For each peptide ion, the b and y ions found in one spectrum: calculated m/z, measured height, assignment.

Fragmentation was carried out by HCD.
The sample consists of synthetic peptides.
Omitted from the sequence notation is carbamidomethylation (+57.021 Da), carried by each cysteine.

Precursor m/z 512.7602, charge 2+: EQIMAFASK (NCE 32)
147.113 12 y1
234.145 35 y2
258.108 30 b2
305.182 37 y3
327.668 2 y6²⁺
371.193 3 b3
384.210 3 y7²⁺
452.250 40 y4
523.287 74 y5
654.328 100 y6
767.412 68 y7

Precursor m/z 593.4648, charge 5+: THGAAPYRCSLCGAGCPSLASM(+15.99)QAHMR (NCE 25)
175.119 4 y1
239.114 10 b2
296.135 2 b3
367.172 3 b4
415.534 36 y11³⁺
438.210 7 b5
438.694 3 y7²⁺
458.873 2 b12³⁺
468.878 5 y12³⁺
474.213 9 y8²⁺
477.880 5 b13³⁺
501.559 8 b14³⁺
520.566 9 b15³⁺
530.755 8 y9²⁺
535.262 2 b6
551.248 8 b10²⁺
574.271 12 y10²⁺
607.790 15 b11²⁺
622.797 100 y11²⁺
687.806 10 b12²⁺
696.645 2 b20³⁺
698.326 4 b7
702.813 5 y12²⁺
716.316 37 b13²⁺
731.323 13 y13²⁺
751.835 25 b14²⁺
766.842 3 y14²⁺
780.346 25 b15²⁺
789.349 5 y6
795.353 5 y15²⁺
860.361 9 b16²⁺
876.381 5 y7
947.419 5 y8

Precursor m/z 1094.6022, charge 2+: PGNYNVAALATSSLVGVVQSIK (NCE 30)
147.113 12 y1
155.081 3 b2
260.197 5 y2
269.124 48 b3
347.229 18 y3
432.188 37 b4
475.287 30 y4
546.231 53 b5
574.356 48 y5
645.299 83 b6
673.424 6 y6
716.336 39 b7
730.446 68 y7
787.373 44 b8
829.514 32 y8
900.457 47 b9
942.598 16 y9
971.495 27 b10
1029.630 24 y10
1072.542 11 b11
1116.662 36 y11
1217.710 62 y12
1288.747 100 y13
1401.831 61 y14
1458.759 5 b15
1472.868 55 y15
1543.905 80 y16
1642.974 13 y17
1757.017 5 y18

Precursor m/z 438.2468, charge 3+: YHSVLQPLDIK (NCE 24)
147.113 3 y1
244.119 1 b4²⁺
260.197 17 y2
293.184 16 y5²⁺
300.661 5 b5²⁺
301.130 9 b2
357.213 1 y6²⁺
364.690 4 b6²⁺
375.224 7 y3
388.162 5 b3
413.216 1 b7²⁺
487.230 30 b4
488.308 5 y4
585.361 100 y5
600.314 39 b5
713.419 1 y6
728.373 6 b6
826.503 1 y7

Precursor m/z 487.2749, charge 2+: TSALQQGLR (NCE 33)
175.119 41 y1
189.087 34 b2
260.124 32 b3
288.203 6 y2
301.174 7 y5²⁺
345.224 35 y3
357.716 11 y6²⁺
373.208 7 b4
473.283 55 y4
501.267 4 b5
601.342 100 y5
714.426 68 y6
785.463 93 y7
872.495 18 y8

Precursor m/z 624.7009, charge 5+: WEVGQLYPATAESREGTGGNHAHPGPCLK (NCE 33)
147.113 21 y1
260.197 10 y2
270.143 11 y7³⁺
316.129 20 b2
336.181 2 y6²⁺
404.710 5 y7²⁺
415.198 12 b3
420.228 2 y3
440.229 4 y8²⁺
472.219 3 b4
508.758 5 y9²⁺
517.280 12 y4
574.302 11 y5
592.285 9 y17³⁺
594.291 5 y11²⁺
600.278 25 b5
622.801 3 y12²⁺
658.978 9 y19³⁺
671.354 72 y6
692.661 34 y20³⁺
701.836 3 y14²⁺
713.362 42 b6
716.340 30 y21³⁺
748.691 100 y22³⁺
803.045 4 y23³⁺
808.413 12 y7
859.413 6 b15²⁺
876.425 5 b7
879.451 10 y8
887.923 4 b16²⁺
887.924 4 y17²⁺
952.445 4 y18²⁺
987.964 5 y19²⁺
1038.487 11 y20²⁺
1074.006 6 y21²⁺

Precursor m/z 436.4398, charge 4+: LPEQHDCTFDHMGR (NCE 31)
175.119 48 y1
211.144 5 b2
232.140 49 y2
250.624 68 y4²⁺
308.137 15 y5²⁺
363.181 97 y3
380.152 16 y9³⁺
381.671 14 y6²⁺
425.838 22 y10³⁺
432.195 20 y7²⁺
468.524 3 y11³⁺
500.240 100 y4
511.538 16 y12³⁺
512.210 33 y8²⁺
543.889 88 y13³⁺
569.724 31 y9²⁺
615.267 66 y5
638.253 71 y10²⁺
702.283 6 y11²⁺
762.335 37 y6
766.804 20 y12²⁺
863.383 21 y7
1023.414 19 y8
1138.440 20 y9
1275.499 4 y10